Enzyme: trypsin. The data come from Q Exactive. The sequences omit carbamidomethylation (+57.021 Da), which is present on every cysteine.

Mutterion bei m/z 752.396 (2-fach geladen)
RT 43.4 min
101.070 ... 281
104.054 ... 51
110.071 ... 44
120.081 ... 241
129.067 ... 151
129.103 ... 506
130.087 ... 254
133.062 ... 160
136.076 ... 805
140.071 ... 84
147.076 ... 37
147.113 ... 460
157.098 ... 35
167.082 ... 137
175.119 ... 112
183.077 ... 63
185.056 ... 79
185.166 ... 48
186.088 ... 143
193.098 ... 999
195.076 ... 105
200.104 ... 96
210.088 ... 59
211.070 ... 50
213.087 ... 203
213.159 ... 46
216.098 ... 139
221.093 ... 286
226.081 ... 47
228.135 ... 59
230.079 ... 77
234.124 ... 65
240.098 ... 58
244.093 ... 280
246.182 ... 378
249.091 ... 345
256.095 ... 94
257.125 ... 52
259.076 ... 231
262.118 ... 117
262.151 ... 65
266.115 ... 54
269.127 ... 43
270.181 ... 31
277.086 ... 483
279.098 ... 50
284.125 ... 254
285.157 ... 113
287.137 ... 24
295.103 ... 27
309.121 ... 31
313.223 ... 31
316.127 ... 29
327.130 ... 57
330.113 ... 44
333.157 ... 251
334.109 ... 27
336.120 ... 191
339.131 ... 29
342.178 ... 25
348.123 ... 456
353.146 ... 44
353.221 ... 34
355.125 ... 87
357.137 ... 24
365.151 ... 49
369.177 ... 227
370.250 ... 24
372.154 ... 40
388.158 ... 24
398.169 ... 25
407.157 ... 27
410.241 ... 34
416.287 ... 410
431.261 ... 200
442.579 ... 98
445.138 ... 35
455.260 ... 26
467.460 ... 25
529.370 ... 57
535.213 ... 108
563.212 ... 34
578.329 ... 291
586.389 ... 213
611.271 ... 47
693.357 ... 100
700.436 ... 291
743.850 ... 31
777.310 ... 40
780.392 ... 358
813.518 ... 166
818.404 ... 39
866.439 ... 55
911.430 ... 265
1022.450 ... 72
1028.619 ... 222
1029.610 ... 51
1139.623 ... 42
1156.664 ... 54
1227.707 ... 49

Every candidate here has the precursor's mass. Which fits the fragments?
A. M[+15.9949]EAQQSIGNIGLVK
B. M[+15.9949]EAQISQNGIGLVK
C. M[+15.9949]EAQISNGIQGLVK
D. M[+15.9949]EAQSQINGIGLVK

D, which is M[+15.9949]EAQSQINGIGLVK. Tally of matched b and y ions: 11 for A, 11 for B, 8 for C and 13 for D.

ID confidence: 99%
Fragment ions: y1 = 147.11, y2 = 246.18, y4 = 416.29, y5 = 529.37, y6 = 586.39, y7 = 700.44, y8 = 813.52, y10 = 1028.62, y11 = 1156.66, y12 = 1227.71, b2 = 277.09, b3 = 348.12, b5 = 563.21, y1-18 = 129.10, y1-17 = 130.09, b2-64 = 213.09, b2-18 = 259.08, b3-64 = 284.13, b3-18 = 330.11, a2 = 249.09, GIG internal = 228.14, AQS-18 internal = 269.13, GLV internal = 270.18, ING internal = 285.16, AQS internal = 287.14, NGIG internal = 342.18, Imm-Q = 101.07, Imm-M = 104.05